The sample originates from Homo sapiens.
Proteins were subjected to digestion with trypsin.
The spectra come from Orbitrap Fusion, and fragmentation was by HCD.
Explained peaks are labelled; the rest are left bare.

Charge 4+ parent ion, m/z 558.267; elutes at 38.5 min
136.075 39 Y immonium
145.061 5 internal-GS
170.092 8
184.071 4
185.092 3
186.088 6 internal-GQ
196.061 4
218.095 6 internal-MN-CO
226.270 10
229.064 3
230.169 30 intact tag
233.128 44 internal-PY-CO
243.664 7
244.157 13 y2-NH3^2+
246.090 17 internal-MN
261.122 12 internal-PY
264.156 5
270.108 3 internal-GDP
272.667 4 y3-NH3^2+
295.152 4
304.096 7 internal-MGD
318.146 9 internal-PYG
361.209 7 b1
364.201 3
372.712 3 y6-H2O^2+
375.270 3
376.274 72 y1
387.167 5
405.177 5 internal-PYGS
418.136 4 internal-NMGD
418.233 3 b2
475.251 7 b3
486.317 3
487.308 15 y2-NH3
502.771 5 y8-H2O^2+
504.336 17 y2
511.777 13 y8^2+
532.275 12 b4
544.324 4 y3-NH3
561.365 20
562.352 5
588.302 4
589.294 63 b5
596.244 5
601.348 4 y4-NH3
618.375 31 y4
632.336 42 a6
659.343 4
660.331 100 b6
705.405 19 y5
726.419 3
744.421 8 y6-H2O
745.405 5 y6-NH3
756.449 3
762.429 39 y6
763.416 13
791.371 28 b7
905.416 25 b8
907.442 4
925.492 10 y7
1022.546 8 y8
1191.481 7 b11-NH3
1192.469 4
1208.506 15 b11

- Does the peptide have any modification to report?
  Yes. What should be reported: a TMT 6/10/11-plex tag on the N-terminus and a TMT 6/10/11-plex tag on K19.

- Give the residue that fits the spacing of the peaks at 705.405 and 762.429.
  Measured gap 57.024 versus residue mass 57.021: a match to glycine (G).

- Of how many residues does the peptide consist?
  19 residues long.

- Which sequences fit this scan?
  #1 [+229.1629]-MGGGGAMNMGDPYGSGGQK[+229.1629] | confident

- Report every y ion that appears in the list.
  y1, y2, y4, y5, y6, y7 and y8.

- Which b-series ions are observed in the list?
  b1, b2, b3, b4, b5, b6, b7, b8 and b11.

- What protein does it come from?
  Splicing factor, proline- and glutamine-rich (SFPQ, P23246), residues 612 to 630.